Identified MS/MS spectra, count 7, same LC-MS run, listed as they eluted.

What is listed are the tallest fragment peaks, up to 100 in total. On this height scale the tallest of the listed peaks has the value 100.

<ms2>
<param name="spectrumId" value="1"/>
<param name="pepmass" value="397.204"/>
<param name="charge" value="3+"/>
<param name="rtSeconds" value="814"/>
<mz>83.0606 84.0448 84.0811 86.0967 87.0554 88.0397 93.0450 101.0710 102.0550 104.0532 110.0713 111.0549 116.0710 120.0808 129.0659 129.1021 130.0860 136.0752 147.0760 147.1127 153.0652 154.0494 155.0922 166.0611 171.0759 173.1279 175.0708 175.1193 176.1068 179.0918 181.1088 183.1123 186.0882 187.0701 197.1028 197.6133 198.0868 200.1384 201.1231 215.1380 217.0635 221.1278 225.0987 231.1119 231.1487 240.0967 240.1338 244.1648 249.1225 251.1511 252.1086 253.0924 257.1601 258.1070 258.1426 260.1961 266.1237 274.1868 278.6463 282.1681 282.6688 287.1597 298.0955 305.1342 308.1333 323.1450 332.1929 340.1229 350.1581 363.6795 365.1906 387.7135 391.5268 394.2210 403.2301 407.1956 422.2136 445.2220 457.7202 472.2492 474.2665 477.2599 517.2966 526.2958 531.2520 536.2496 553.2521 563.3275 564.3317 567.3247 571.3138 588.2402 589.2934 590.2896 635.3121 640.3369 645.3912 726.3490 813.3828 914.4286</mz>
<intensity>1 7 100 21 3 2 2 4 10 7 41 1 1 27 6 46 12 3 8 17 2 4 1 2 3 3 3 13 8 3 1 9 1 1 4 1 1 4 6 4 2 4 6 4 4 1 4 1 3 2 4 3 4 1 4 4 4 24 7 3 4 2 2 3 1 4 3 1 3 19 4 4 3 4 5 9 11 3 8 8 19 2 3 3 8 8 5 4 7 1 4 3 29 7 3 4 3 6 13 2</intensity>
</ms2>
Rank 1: KFTSHDAEVR
Confidence: very strong
Other contenders: nothing close
Cleavages seen: 9 of 9
Stretches of unproven order: none
Fragment matches:
175.1193: y1
274.1868: y2
403.2301: y3
474.2665: y4
589.2934: y5
726.3490: y6
363.6795: y6++
813.3828: y7
407.1956: y7++
914.4286: y8
457.7202: y8++
531.2520: y9++
257.1601: y2-NH3
350.1581: b6-NH3++
391.5268: precursor-NH3+++
340.1229: SHD internal
84.0448: immonium E-H2O
84.0811: immonium K-NH3
88.0397: immonium D
102.0550: immonium E
110.0713: immonium H
120.0808: immonium F

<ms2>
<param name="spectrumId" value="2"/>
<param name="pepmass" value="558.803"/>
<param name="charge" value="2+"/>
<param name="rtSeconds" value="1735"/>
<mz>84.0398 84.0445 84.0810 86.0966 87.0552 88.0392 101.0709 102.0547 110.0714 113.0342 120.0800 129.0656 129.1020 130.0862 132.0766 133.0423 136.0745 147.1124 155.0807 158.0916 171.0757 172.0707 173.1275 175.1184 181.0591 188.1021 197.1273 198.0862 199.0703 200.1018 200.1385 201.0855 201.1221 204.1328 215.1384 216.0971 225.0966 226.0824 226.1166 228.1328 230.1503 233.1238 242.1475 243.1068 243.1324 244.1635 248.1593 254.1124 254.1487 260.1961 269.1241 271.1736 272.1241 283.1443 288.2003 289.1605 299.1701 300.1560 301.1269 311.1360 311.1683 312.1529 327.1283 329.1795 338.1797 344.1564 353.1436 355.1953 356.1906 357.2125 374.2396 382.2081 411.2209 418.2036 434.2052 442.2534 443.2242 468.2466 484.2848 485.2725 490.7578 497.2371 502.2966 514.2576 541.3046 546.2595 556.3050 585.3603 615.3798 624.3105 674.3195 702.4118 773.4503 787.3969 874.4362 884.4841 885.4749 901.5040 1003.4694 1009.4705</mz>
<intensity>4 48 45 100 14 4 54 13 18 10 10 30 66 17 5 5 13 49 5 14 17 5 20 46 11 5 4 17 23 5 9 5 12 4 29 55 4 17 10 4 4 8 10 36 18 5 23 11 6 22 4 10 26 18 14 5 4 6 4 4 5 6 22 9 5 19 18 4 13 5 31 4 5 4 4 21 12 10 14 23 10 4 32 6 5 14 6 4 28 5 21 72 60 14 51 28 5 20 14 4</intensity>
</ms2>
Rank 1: TNQASIQNIK
Confidence: very strong
Other contenders: nothing close
Cleavages seen: 8 of 9
Stretches of unproven order: T1-N2
Fragment matches:
147.1124: y1
260.1961: y2
374.2396: y3
502.2966: y4
615.3798: y5
702.4118: y6
773.4503: y7
901.5040: y8
216.0971: b2
344.1564: b3
129.1020: y1-H2O
130.0862: y1-NH3
357.2125: y3-NH3
484.2848: y4-H2O
485.2725: y4-NH3
884.4841: y8-NH3
442.2534: y8-H2O++
198.0862: b2-H2O
199.0703: b2-NH3
327.1283: b3-NH3
188.1021: a2
311.1683: SIQ-H2O internal
329.1795: SIQ internal
356.1906: IQN internal
443.2242: SIQN internal
84.0445: immonium Q-NH3
84.0810: immonium K-NH3
86.0966: immonium L/I
87.0552: immonium N
101.0709: immonium Q
Further peaks fit a co-eluting peptide: IESLQQENR (2+), giving y1 175.1184, b2 243.1324, y2 289.1605, y3 418.2036, y4 546.2595, y5 674.3195, y7 874.4362

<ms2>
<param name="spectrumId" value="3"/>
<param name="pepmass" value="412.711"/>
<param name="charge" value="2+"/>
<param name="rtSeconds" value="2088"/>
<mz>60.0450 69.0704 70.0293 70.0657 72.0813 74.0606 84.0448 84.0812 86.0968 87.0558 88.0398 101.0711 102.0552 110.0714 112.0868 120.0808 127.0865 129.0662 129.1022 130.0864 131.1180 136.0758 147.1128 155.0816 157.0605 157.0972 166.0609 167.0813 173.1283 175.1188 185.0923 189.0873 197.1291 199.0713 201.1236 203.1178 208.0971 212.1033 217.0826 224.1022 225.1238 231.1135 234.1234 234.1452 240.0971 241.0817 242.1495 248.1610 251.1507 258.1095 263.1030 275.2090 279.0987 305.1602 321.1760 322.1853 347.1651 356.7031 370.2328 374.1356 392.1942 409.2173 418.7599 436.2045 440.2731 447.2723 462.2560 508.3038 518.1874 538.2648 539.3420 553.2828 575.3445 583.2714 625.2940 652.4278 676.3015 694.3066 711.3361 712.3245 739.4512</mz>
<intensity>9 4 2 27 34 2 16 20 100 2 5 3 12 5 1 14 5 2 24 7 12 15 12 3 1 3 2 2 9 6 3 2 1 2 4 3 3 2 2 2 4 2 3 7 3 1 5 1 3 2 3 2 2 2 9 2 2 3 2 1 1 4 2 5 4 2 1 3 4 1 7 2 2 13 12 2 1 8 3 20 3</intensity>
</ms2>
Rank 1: LQFDSSK
Confidence: very strong
Other contenders: nothing close
Cleavages seen: 6 of 6
Stretches of unproven order: none
Fragment matches:
147.1128: y1
234.1452: y2
321.1760: y3
436.2045: y4
583.2714: y5
711.3361: y6
242.1495: b2
129.1022: y1-H2O
130.0864: y1-NH3
694.3066: y6-NH3
347.1651: y6-H2O++
225.1238: b2-NH3
60.0450: immonium S
84.0448: immonium Q-NH3
84.0812: immonium K-NH3
86.0968: immonium L/I
88.0398: immonium D
101.0711: immonium Q
120.0808: immonium F

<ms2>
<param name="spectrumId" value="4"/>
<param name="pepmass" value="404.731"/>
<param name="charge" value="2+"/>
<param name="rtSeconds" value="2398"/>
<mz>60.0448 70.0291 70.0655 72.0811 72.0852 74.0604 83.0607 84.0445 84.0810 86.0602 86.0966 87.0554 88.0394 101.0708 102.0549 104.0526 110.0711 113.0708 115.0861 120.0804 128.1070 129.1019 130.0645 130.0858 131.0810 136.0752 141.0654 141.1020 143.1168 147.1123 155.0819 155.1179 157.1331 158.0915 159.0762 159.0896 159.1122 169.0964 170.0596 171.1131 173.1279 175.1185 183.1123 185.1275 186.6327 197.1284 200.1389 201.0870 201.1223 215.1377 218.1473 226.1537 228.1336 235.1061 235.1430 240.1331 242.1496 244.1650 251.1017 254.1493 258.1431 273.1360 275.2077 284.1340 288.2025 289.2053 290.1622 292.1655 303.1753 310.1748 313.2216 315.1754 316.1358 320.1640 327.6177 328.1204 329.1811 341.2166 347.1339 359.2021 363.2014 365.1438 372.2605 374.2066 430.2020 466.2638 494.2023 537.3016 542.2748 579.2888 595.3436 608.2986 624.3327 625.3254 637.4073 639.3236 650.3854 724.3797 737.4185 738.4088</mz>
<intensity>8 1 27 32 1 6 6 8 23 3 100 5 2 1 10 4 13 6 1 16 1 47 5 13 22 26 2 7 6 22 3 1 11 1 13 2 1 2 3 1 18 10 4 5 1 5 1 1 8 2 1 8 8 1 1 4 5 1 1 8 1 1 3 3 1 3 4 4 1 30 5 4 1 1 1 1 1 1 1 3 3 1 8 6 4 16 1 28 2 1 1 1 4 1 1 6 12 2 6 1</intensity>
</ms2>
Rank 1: ASLAGVYK
Confidence: very strong
Other contenders: nothing close
Cleavages seen: 6 of 7
Stretches of unproven order: G5-V6
Fragment matches:
147.1123: y1
310.1748: y2
466.2638: y4
537.3016: y5
650.3854: y6
737.4185: y7
159.0762: b2
129.1019: y1-H2O
130.0858: y1-NH3
292.1655: y2-H2O
141.0654: b2-H2O
254.1493: b3-H2O
131.0810: a2
244.1650: a3
157.1331: LA-CO internal
173.1279: SL-CO internal
183.1123: SL-H2O internal
185.1275: LA internal
201.1223: SL internal
228.1336: AGV internal
242.1496: LAG internal
329.1811: SLAG internal
341.2166: LAGV internal
60.0448: immonium S
72.0811: immonium V
84.0810: immonium K-NH3
86.0966: immonium L/I
136.0752: immonium Y

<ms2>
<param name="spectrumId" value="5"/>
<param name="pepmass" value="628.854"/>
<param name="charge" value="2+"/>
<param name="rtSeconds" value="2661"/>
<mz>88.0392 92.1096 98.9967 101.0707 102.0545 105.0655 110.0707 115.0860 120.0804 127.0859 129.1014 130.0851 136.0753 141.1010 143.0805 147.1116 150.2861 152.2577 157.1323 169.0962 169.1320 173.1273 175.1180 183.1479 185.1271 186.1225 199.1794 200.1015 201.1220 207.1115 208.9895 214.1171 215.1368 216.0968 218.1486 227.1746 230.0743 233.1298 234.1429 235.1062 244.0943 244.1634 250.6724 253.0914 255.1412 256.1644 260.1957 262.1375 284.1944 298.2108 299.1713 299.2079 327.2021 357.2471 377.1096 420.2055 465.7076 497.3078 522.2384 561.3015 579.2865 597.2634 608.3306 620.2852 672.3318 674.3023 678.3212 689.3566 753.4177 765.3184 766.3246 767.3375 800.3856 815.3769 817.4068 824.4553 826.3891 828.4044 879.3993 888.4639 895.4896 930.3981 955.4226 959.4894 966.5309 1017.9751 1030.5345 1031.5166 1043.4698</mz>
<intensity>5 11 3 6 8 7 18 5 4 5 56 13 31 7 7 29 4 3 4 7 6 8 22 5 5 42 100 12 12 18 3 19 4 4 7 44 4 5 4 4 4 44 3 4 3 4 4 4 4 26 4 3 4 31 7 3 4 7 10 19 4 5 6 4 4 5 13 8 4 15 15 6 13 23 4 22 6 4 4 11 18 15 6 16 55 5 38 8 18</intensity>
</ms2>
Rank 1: LIAAAQQGM(ox)PLK
Confidence: very strong
Other contenders: nothing close
Cleavages seen: 10 of 11
Stretches of unproven order: none
Fragment matches:
147.1116: y1
260.1957: y2
357.2471: y3
561.3015: y5
689.3566: y6
817.4068: y7
888.4639: y8
959.4894: y9
1030.5345: y10
227.1746: b2
298.2108: b3
753.4177: b8
129.1014: y1-H2O
130.0851: y1-NH3
497.3078: y5-CH4SO
672.3318: y6-NH3
800.3856: y7-NH3
824.4553: y8-CH4SO
895.4896: y9-CH4SO
966.5309: y10-CH4SO
199.1794: a2
214.1171: AAA internal
256.1644: IAA internal
327.2021: IAAA internal
101.0707: immonium Q

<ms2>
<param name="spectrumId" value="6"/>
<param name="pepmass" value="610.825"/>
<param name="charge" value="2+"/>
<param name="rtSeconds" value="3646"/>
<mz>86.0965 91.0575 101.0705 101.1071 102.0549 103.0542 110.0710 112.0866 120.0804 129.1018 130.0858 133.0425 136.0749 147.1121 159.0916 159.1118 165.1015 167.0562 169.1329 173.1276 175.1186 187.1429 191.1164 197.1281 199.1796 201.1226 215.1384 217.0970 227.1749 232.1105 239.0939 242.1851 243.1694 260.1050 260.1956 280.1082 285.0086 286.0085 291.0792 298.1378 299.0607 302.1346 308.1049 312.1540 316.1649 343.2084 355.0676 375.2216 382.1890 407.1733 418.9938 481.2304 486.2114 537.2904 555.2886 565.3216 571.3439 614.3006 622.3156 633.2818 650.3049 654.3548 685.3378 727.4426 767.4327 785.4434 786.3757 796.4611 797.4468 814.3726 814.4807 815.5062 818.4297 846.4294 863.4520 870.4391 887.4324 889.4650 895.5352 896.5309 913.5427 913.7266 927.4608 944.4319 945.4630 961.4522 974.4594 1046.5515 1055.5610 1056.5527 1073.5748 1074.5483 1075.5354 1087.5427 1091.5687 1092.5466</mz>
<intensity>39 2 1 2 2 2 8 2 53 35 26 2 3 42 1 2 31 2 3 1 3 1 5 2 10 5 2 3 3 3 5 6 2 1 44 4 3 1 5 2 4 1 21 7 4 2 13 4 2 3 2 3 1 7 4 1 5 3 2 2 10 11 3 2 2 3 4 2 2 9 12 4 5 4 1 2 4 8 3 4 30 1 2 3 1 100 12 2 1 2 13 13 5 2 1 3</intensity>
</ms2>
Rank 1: FC(cam)VSRPVDLK
Confidence: very strong
Other contenders: nothing close
Cleavages seen: 8 of 9
Stretches of unproven order: P6-V7
Fragment matches:
147.1121: y1
260.1956: y2
375.2216: y3
571.3439: y5
727.4426: y6
814.4807: y7
913.5427: y8
1073.5748: y9
537.2904: y9++
308.1049: b2
407.1733: b3
650.3049: b5
846.4294: b7
961.4522: b8
481.2304: b8++
129.1018: y1-H2O
130.0858: y1-NH3
242.1851: y2-H2O
243.1694: y2-NH3
796.4611: y7-H2O
797.4468: y7-NH3
895.5352: y8-H2O
1055.5610: y9-H2O
1056.5527: y9-NH3
633.2818: b5-NH3
944.4319: b8-NH3
280.1082: a2
818.4297: a7
169.1329: PV-CO internal
197.1281: PV internal
232.1105: C(cam)V-CO internal
260.1050: C(cam)V internal
312.1540: PVD internal
343.2084: VSR internal
86.0965: immonium L/I
101.1071: immonium K
112.0866: immonium R-NH3
120.0804: immonium F
133.0425: immonium C(cam)
Further peaks fit a co-eluting peptide: IIESVDSISTTASSHQR (3+), giving y1 175.1186, b2 227.1749, y5 614.3006, y6 685.3378, y8 887.4324, y9 974.4594, y10 1087.5427

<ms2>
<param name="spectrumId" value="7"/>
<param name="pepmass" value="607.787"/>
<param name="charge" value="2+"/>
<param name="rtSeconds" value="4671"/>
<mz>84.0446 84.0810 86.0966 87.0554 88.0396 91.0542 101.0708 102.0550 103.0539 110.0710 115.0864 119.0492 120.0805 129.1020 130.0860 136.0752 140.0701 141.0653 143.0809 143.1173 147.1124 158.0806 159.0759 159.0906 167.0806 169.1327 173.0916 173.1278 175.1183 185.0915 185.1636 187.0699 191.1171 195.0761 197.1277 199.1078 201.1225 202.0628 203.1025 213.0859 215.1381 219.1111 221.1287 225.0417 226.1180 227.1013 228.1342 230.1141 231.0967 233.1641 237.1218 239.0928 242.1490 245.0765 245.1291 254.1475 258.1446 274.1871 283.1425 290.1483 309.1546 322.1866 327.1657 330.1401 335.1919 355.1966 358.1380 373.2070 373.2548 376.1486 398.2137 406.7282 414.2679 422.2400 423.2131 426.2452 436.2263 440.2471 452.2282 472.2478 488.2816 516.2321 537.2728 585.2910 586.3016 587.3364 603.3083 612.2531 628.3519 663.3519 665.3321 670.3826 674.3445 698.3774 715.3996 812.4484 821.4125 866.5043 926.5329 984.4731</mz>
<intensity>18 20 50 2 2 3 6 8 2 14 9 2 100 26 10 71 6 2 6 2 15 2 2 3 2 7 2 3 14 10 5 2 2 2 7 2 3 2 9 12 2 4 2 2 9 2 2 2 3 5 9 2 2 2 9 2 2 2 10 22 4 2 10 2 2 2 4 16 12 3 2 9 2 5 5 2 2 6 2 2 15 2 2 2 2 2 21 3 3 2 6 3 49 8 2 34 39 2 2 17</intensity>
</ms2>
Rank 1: ETYFADDVVR
Confidence: very strong
Other contenders: nothing close
Cleavages seen: 8 of 9
Stretches of unproven order: E1-T2
Fragment matches:
175.1183: y1
274.1871: y2
373.2548: y3
488.2816: y4
603.3083: y5
674.3445: y6
821.4125: y7
984.4731: y8
231.0967: b2
585.2910: y5-H2O
213.0859: b2-H2O
376.1486: b3-H2O
102.0550: a1
203.1025: a2
159.0759: AD-CO internal
187.0699: AD internal
191.1171: FA-CO internal
219.1111: FA internal
84.0446: immonium E-H2O
88.0396: immonium D
120.0805: immonium F
136.0752: immonium Y

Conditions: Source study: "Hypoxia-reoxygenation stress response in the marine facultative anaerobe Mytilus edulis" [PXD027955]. Species sampled: Mytilus edulis. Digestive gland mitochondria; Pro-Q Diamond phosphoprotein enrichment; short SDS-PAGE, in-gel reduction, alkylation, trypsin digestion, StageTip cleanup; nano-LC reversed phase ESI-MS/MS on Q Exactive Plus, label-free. Experimental condition: material: digestive gland mitochondria; extract: phosphoprotein enrichment; treatment: hypoxia-reoxygenation (10 min anoxia, 15 min reoxygenation). The peptides result from digestion with trypsin.